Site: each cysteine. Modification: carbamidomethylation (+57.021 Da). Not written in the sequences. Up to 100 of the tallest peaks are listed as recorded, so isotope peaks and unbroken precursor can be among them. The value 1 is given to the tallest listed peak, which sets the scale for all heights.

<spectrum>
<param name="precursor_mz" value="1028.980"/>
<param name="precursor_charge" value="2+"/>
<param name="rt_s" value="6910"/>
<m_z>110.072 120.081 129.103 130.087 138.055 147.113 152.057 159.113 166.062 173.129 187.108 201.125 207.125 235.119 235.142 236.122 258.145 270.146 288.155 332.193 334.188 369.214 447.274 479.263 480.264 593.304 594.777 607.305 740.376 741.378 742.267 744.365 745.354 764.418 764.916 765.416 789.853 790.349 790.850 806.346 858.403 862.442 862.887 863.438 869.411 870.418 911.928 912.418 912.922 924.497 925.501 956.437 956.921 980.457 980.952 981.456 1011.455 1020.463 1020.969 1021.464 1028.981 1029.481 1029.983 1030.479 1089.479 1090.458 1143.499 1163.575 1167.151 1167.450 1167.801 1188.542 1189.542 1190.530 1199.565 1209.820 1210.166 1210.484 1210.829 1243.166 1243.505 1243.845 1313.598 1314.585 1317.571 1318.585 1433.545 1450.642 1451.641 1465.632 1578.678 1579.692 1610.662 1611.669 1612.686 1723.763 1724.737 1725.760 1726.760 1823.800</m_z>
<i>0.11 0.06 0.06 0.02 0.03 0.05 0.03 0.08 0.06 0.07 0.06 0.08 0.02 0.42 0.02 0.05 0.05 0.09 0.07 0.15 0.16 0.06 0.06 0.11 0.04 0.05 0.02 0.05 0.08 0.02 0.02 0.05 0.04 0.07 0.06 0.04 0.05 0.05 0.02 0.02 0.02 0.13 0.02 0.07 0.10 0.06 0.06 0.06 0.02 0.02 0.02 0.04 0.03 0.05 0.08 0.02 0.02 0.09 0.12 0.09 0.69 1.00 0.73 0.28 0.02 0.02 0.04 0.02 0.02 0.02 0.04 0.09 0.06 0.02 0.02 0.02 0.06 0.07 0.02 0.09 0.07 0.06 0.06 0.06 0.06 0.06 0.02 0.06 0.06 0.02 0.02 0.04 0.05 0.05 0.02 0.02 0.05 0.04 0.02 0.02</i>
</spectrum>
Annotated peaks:
- y1 +K, 147.11
- y3 +GQ, 332.19
- y4 +F, 479.26
- y5 +N, 593.30
- y6 +F, 740.38
- y7 +E, 869.41
- y10 +CAV, 1199.57
- y11 +N, 1313.60
- y12 +H, 1450.64
- y13 +C, 1610.66
- y14 +L, 1723.76
- y15^2 +V, 911.93
- y16^2 +H, 980.46
- b2 +PH, 235.12
- b3 +V, 334.19
- b4 +L, 447.27
- b5 +C, 607.31
- b6 +H, 744.37
- b7 +N, 858.40
- b9 +CA, 1089.48
- b10 +V, 1188.54
- b10^2, 594.78
- b11 +E, 1317.57
- b13 +FN, 1578.68
- b13^2, 789.85
- y1-18, 129.10
- y1-17, 130.09
- y2-17, 258.15
- a2, 207.13
- precursor-17^2, 1020.46
- precursor^2, 1028.98
- imm. H, 110.07
- imm. F, 120.08
- b2 13C, 236.12
- y4 13C, 480.26
- y6 13C, 741.38
- b13^2 13C, 790.35
- b13^2 13C2, 790.85
- y7 13C, 870.42
- y16^2 13C, 980.95
- y16^2 13C2, 981.46
- precursor-17^2 13C, 1020.97
- precursor-17^2 13C2, 1021.46
- precursor^2 13C, 1029.48
- precursor^2 13C2, 1029.98
- precursor^2 13C3, 1030.48
- b10 13C, 1189.54
- b11 13C, 1318.59
- y12 13C, 1451.64
- y13 13C, 1611.67
- y13 13C2, 1612.69
Top candidate: PHVLCHNCAVEFNFGQK
Match confidence: firm
Modifications: only the fixed ones; Theoretical neutral mass: 2055.9407 Da; Intensity explained: 73%; Cleavages seen: 14 of 16; Protein: Heterogeneous nuclear ribonucleoprotein U (HNRNPU, Q00839); Residues: 446-462; Precursor neutral mass: 2055.945 Da; Stretches of unproven order: C8-A9, G15-Q16

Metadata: In terms of species, the sample is from Homo sapiens. Experimental condition: material: cells; extract: HLA class I bound peptides (immunoprecipitation); fraction: SCX fraction 3. Peptides were fragmented with HCD.